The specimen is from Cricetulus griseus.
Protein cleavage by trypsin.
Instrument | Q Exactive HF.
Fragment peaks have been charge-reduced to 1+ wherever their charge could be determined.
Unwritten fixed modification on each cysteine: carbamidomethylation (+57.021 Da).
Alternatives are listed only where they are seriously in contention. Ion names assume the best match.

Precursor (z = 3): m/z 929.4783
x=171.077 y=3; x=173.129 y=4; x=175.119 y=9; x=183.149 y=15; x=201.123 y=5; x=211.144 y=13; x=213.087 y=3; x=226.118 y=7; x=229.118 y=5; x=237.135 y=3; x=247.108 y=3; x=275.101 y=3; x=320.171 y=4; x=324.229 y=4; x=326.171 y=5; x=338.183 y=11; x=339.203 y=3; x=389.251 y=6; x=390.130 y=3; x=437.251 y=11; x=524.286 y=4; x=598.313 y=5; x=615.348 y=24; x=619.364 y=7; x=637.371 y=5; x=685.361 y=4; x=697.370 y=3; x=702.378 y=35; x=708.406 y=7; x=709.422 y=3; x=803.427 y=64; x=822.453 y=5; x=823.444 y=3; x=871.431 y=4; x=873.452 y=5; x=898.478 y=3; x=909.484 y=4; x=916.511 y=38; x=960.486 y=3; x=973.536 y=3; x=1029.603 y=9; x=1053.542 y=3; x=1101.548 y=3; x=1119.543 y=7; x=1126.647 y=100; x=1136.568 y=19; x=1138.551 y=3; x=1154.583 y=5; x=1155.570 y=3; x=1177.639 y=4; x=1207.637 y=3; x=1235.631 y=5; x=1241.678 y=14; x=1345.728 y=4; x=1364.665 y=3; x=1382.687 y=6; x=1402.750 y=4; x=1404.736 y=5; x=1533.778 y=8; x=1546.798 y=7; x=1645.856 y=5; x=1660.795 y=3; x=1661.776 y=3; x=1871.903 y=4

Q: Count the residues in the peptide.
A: Residue count: 26.

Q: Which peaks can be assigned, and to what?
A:
y1 +R 175.12
y3 +TL 389.25
y5 +PE 615.35
y6 +S 702.38
y7 +T 803.43
y8 +L 916.51
y9 +L 1029.60
y10 +P 1126.65
y11 +D 1241.68
y12 +Y 1404.74
y13 +E 1533.78
b2 +SI 201.12
b3 +H 338.18
b4 +V 437.25
b5 +S 524.29
b6 +L 637.37
b7 +A 708.41
b8 +N 822.45
b9 +S 909.48
b11 +SG 1053.54
b12 +T 1154.58
b14 +VE 1382.69
b16 +YD 1660.80
y5-NH3 598.31
y6-NH3 685.36
b3-H2O 320.17
b6-H2O 619.36
b12-H2O 1136.57
b13-H2O 1235.63
b14-H2O 1364.67
a2 173.13
int PL-CO 183.15
int PL 211.14
int DP 213.09
int VE 229.12
int HV 237.14
int PLL 324.23
int DPL 326.17

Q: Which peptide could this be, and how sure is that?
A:
- SIHVSLANSSGTVEYDPLLTSPETLR [0.99]

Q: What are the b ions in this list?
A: b2, b3, b4, b5, b6, b7, b8, b9, b11, b12, b14 and b16.

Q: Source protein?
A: Copper-transporting ATPase 1 (Atp7a, A0A9J7JSW6), residues 407 to 432 (other genes whose proteins hold it: 2).